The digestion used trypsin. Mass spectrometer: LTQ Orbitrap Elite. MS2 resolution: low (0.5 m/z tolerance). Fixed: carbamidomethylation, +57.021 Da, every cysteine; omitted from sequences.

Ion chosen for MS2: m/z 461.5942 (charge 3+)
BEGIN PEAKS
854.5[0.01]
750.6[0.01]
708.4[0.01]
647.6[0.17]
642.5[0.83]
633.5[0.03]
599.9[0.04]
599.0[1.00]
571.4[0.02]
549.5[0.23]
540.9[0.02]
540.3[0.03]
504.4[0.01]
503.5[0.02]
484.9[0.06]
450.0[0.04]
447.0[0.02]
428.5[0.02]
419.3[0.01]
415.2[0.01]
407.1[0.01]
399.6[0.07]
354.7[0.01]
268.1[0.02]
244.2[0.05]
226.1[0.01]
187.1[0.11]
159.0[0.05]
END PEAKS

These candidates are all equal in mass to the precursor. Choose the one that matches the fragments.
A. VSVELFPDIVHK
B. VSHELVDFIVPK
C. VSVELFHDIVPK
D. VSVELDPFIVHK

VSVELFHDIVPK (C). How many b and y ions match? 9 for A, 4 for B, 12 for C and 7 for D.

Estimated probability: 99%
Assigned peaks: a2 at 159.0 | b2 at 187.1 | y2 at 244.2 | y10 3+ at 399.6 | y7 2+ at 428.5 | y8 2+ at 484.9 | y9-H2O 2+ at 540.3 | y9 2+ at 549.5 | y10 2+ at 599.0 | y11-H2O 2+ at 633.5 | y11 2+ at 642.5